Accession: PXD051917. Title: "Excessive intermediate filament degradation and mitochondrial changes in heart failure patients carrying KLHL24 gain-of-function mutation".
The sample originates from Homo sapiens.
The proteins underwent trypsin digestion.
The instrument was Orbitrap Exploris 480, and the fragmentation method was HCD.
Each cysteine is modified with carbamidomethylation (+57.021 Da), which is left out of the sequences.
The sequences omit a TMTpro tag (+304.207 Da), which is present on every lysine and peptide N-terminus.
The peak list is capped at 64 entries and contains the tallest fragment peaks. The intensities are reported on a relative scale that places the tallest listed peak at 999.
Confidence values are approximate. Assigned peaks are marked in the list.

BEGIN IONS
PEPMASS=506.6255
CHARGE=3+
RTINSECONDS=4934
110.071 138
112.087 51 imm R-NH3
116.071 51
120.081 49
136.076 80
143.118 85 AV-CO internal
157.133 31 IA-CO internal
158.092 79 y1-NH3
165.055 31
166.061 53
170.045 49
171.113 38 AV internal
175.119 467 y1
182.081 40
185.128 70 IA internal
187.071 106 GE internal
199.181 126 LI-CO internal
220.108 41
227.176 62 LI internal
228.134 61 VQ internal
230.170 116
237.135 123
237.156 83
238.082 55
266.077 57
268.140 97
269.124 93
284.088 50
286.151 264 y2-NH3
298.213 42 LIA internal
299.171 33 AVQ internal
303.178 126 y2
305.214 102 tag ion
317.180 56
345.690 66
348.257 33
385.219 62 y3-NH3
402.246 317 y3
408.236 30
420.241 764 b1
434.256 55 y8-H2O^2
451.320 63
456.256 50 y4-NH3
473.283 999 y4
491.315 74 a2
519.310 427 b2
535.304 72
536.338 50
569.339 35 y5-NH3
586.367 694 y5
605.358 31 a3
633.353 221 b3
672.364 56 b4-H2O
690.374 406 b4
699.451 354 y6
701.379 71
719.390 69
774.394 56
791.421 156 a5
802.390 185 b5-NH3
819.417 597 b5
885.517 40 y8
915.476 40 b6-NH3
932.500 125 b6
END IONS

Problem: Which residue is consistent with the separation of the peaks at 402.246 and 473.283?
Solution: Spacing 71.037 -> alanine (A), residue mass 71.037.

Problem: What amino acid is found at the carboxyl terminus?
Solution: Residue: arginine (R).

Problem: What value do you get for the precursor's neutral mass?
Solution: 1516.855 Da; that is (m/z − 1.00728) times 3.

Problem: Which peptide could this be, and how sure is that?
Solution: DVNGELIAVQR (99%)

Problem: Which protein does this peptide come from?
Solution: DNA repair protein RAD50 (RAD50, Q92878), residues 88 to 98.

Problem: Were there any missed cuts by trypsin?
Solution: There are none.

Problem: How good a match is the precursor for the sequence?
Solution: Compared with the calculated m/z (506.6251), the error amounts to +0.8 ppm.